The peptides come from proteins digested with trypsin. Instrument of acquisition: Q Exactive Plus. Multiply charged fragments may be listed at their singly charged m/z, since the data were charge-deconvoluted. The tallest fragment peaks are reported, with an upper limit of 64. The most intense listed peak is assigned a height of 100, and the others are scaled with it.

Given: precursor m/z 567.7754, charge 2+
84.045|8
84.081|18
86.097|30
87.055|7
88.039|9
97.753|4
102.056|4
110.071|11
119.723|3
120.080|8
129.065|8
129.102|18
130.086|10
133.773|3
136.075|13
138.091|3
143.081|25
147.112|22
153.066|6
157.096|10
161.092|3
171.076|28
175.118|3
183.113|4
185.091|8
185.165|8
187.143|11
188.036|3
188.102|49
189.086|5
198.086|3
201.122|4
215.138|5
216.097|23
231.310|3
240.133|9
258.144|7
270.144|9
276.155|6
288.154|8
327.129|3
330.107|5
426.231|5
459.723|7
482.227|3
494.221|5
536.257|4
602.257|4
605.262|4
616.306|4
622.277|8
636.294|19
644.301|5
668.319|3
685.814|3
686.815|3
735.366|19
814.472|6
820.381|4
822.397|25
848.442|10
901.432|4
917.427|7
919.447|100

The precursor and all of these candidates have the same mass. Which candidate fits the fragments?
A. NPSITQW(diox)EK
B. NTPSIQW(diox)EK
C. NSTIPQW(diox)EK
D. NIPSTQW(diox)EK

NTPSIQW(diox)EK, choice B.

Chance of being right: 0.90
Ions assigned:
147.112 → y1
276.155 → y2
494.221 → y3
622.277 → y4
735.366 → y5
822.397 → y6
919.447 → y7
216.097 → b2
129.102 → y1-18
130.086 → y1-17
258.144 → y2-18
605.262 → y4-17
901.432 → y7-18
198.086 → b2-18
87.055 → a1
188.102 → a2
157.096 → internal PS-28
183.113 → internal SI-18
185.091 → internal PS
201.122 → internal SI
426.231 → internal PSIQ
644.301 → internal PSIQW(diox)
84.045 → E-18 immonium
84.081 → K-17 immonium
86.097 → L/I immonium
102.056 → E immonium